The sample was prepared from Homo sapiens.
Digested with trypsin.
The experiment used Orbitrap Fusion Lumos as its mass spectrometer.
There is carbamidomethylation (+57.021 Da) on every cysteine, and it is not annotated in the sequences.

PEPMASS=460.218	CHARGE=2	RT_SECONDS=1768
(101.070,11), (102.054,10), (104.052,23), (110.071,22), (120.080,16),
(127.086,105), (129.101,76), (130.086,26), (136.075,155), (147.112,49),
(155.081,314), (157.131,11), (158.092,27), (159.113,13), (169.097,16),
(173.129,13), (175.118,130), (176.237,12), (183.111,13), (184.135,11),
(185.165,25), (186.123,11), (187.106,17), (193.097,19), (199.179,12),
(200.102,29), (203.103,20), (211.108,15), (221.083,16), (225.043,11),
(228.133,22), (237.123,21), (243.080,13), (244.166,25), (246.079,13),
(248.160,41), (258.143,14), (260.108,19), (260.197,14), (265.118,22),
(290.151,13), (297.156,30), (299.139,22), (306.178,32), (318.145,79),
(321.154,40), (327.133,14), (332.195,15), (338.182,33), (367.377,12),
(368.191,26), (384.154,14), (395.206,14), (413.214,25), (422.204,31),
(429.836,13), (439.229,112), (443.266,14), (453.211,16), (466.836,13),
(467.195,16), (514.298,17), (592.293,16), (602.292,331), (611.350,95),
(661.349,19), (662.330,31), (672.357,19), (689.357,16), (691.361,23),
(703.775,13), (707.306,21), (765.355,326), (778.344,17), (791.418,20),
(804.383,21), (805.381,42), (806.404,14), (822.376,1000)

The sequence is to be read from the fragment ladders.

The precursor, m/z 460.218 with charge state 2+, has neutral mass 918.421 Da.

Here is the y series, read from the C-terminus and starting from water plus a proton (19.018):
y1 175.118: +156.100 = R
y2 338.182: +163.064 = Y
y3 439.229: +101.047 = T
y4 602.292: +163.063 = Y
y5 765.355: +163.063 = Y
y6 822.376: +57.021 = G
Last y -> MH+ (whole peptide): 97.05 = P

Starting from a proton (1.007), the b series reads from the N-terminus:
b2 155.081: +154.074 = tentatively G + P, order unknown
b3 318.145: +163.064 = Y

The assignment is PGYYTYR, and calculation gives its mass as 918.424 Da.

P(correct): 99%
Marked peaks: y6 (822.376); y4 (602.292); y5 (765.355); b2 (155.081); imm(Y) (136.075); y1 (175.118); y3 (439.229); a2 (127.086); b3 (318.145); y2-NH3 (321.154); y2 (338.182); y3-NH3 (422.204); y1-NH3 (158.092); int(YT) (265.118); int(YY-CO) (299.139); int(YT-CO) (237.123); int(GYY) (384.154); int(YY) (327.133); a3 (290.151)